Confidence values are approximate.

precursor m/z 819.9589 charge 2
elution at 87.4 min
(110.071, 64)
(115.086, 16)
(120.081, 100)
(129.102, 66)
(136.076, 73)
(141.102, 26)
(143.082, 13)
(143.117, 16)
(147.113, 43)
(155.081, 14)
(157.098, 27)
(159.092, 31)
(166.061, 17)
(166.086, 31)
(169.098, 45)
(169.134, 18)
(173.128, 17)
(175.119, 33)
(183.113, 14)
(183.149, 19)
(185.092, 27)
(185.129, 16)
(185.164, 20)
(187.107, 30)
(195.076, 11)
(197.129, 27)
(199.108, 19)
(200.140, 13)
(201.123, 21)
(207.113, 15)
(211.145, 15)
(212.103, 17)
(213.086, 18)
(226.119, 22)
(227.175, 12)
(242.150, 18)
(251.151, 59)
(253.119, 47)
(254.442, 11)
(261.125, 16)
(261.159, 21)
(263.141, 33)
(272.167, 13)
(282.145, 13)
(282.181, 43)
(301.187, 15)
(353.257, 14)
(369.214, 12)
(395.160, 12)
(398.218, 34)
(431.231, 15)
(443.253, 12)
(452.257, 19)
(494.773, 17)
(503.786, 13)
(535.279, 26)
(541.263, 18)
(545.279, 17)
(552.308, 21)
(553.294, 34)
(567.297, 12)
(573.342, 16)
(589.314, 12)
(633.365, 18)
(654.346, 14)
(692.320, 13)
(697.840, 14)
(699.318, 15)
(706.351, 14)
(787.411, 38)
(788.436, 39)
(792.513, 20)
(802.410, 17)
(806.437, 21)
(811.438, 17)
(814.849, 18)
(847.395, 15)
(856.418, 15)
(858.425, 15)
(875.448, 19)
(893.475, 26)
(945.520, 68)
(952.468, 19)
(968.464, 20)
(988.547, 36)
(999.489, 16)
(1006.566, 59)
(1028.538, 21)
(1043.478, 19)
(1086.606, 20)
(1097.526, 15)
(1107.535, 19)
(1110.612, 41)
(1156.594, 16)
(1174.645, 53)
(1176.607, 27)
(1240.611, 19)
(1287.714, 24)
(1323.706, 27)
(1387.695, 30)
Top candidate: SPPVATPGVSLPALVSF - high, 99%
PTMs: none; Calculated mass: 1637.9029 Da; Matched intensity: 29%; Bonds covered: 11 of 16; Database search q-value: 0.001; Protein: EMILIN-2 (Emilin2, F1LXD8); Residues: 914-930; Organism: Rattus norvegicus; Measured neutral mass: 1637.903 Da
Peak annotations:
mz,ion
166.086,y1
253.119,y2
633.365,y6
1086.606,y11
185.092,b2
282.145,b3
452.257,b5
553.294,b6
806.437,b9
893.475,b10
1006.566,b11
1174.645,b13
1287.714,b14
535.279,b6-H2O
788.436,b9-H2O
875.448,b10-H2O
988.547,b11-H2O
157.098,a2
811.438,p-NH3++
282.181,internal-LPA
369.214,internal-PVAT
120.081,F immonium

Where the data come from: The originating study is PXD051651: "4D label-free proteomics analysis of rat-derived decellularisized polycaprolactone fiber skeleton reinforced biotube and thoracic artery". The specimen is from Rattus norvegicus. The sample: material: decellularized polycaprolactone fiber reinforced biotube. Peptides were generated by digestion with trypsin. The spectra come from Orbitrap Fusion, and fragmentation was by HCD.